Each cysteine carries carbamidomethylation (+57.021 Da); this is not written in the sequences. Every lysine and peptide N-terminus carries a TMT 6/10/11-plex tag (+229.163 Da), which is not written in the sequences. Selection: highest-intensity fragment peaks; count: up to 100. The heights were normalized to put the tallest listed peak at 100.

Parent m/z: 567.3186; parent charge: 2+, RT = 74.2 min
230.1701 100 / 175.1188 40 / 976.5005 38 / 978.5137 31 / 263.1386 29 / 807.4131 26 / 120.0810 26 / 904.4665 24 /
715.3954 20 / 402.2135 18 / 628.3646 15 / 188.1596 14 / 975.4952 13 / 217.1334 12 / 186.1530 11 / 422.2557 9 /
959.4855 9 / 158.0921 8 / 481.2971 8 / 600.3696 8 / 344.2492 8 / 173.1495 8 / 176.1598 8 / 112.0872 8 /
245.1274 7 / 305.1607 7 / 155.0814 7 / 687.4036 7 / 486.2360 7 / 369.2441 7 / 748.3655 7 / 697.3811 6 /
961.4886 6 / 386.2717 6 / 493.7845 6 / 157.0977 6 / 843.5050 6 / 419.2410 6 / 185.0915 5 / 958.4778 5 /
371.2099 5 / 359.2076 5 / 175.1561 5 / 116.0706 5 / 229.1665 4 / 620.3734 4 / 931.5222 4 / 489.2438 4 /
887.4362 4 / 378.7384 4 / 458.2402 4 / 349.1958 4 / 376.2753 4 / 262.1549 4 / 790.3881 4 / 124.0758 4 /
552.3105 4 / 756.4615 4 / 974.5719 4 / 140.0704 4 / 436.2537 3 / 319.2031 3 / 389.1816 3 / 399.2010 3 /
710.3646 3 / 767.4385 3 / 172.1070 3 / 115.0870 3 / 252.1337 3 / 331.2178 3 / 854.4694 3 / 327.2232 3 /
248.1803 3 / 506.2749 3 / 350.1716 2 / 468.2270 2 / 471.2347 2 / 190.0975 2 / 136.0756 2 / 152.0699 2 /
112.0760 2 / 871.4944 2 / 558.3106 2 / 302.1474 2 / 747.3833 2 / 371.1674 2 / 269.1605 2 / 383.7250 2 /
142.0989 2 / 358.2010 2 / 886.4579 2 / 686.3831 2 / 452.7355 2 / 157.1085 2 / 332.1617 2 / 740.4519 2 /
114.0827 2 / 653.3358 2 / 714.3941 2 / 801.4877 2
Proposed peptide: PPGFSPFR
Probability: 99%
Modifications: only the fixed ones; Formula: C52[13C]4H81N12[15N]O12; Precursor error: -0.5 ppm; Intensity explained: 45%; Residues the ladder does not order: P6-F7
Assignments: {"cleaved tag": 230.17, "y1": 175.12, "y7": 807.41, "imm(F)": 120.08, "b5": 715.40, "y3-NH3": 402.21, "b4": 628.36, "y1-NH3": 158.09, "b3": 481.30, "a4": 600.37, "imm(R-NH3)": 112.09, "y4-NH3^2+": 245.13, "y2-NH3": 305.16, "a5": 687.40, "PGFSP internal": 486.24, "b5-H2O": 697.38, "y3": 419.24, "y4-NH3": 489.24, "y7-NH3": 790.39, "PGFS internal": 389.18, "y6": 710.36, "b1": 327.22, "y4": 506.27, "precursor-H2O^2+": 558.31, "PGF internal": 302.15, "y1-H2O": 157.11, "FSP internal": 332.16, "y5": 653.34}

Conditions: The biological material was derived from Bos taurus. The sample: material: serum. Peptides were produced with trypsin as the protease. Acquisition instrument: Q Exactive.